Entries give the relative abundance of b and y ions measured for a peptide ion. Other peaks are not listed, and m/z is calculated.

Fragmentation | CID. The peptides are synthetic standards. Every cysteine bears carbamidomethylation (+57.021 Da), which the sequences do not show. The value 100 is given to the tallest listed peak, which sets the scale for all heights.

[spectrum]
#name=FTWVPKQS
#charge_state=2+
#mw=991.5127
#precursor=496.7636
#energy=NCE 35
mass/charge	INTENSITY	assignment
230.132	1	y4^2
234.108	2	y2
249.123	26	b2
362.203	2	y3
372.706	14	y6^2
380.213	1	b6^2
423.229	4	y7^2
435.203	22	b3
444.242	12	b7^2
459.256	100	y4
534.271	37	b4
558.325	30	y5
631.324	1	b5
744.404	74	y6
759.419	9	b6
845.452	2	y7
887.477	9	b7

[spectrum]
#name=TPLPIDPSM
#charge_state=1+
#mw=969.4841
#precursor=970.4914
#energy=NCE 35
mass/charge	INTENSITY	assignment
312.192	7	b3
334.143	11	y3
409.245	2	b4
449.170	11	y4
522.329	9	b5
562.254	1	y5
637.356	100	b6
659.307	95	y6
734.408	1	b7
772.391	22	y7
821.440	13	b8
869.444	2	y8

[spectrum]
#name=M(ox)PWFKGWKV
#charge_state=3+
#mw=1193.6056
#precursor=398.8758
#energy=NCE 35
mass/charge	INTENSITY	assignment
118.086	3	y1
245.095	18	b2
245.145	18	y4^2
246.181	5	y2
309.192	3	y5^2
353.673	21	b5^2
382.726	100	y6^2
431.175	3	b3
432.261	3	y3
475.223	40	b7^2
475.766	40	y7^2
489.282	17	y4
524.292	76	y8^2
539.271	24	b8^2
578.243	5	b4
617.377	1	y5
706.338	2	b5
763.360	1	b6
764.445	2	y6
949.439	1	b7
950.525	1	y7

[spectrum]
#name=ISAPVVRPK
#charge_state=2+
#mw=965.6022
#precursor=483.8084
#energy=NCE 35
mass/charge	INTENSITY	assignment
147.113	1	y1
201.123	4	b2
244.166	4	y2
250.171	1	y4^2
272.160	2	b3
299.705	2	y5^2
348.232	100	y6^2
362.229	1	b7^2
369.213	1	b4
383.750	92	y7^2
400.267	9	y3
410.756	1	b8^2
427.266	22	y8^2
468.282	1	b5
499.335	20	y4
567.350	4	b6
598.404	13	y5
695.456	85	y6
723.451	5	b7
766.493	14	y7
820.504	1	b8
853.525	9	y8

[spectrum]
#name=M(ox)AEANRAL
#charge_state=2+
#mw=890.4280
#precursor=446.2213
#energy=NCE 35
mass/charge	INTENSITY	assignment
132.102	11	y1
203.139	10	y2
219.080	48	b2
237.145	5	y4^2
272.664	3	y5^2
348.122	51	b3
359.240	29	y3
419.159	24	b4
473.283	34	y4
533.202	4	b5
544.320	100	y5
673.363	83	y6
689.304	10	b6
744.400	12	y7
760.341	7	b7

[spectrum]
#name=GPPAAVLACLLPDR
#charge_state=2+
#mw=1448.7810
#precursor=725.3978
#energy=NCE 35
mass/charge	INTENSITY	assignment
252.134	1	b3
290.146	1	y2
323.171	2	b4
387.199	77	y3
394.208	6	b5
479.263	1	y8^2
493.277	14	b6
500.283	34	y4
528.797	1	y9^2
564.316	1	y10^2
606.361	21	b7
613.367	7	y5
648.361	3	y12^2
677.398	20	b8
773.397	23	y6
837.429	5	b9
844.435	29	y7
950.513	31	b10
957.519	23	y8
1056.587	12	y9
1063.597	100	b11
1127.624	6	y10
1160.650	1	b12
1198.661	2	y11
1275.677	2	b13
1295.714	8	y12